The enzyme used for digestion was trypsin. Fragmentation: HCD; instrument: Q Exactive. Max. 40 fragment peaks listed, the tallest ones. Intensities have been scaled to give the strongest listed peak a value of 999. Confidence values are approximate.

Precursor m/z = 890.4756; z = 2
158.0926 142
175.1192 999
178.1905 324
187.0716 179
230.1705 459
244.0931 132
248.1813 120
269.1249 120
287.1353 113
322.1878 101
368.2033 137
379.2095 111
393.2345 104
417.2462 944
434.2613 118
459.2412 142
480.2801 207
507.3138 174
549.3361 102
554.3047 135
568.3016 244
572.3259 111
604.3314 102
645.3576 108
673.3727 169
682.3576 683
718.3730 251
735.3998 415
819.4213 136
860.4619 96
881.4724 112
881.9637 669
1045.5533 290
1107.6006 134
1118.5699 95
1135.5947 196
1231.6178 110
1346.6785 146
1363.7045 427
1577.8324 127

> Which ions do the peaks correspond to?
175.12 is y(1), 417.25 is y(3), 645.36 is y(5), 1045.55 is y(9), 1231.62 is y(11), 393.23 is b(1), 549.34 is b(2), 735.40 is b(4), 1135.59 is b(8), 568.30 is b(8)++, 1363.70 is b(10), 682.36 is b(10)++, 158.09 is y(1)-NH3, 287.14 is y(2)-NH3, 718.37 is b(4)-NH3, 819.42 is b(5)-NH3, 1118.57 is b(8)-NH3, 1346.68 is b(10)-NH3, 1107.60 is a(8), 881.47 is prec-H2O++, 881.96 is prec-NH3++, 187.07 is int. AD, 230.17 is cleaved tag

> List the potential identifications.
[+229.1629]-YRADTLGELDLER (prob. 0.99)

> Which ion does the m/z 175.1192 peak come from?
Peak at m/z 175.1192, assigned y(1): the last residue (R), charge 1+.

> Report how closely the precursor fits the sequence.
Expected m/z 890.4756; deviation 0.0 ppm.

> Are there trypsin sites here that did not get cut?
Total missed: 1 (after R2).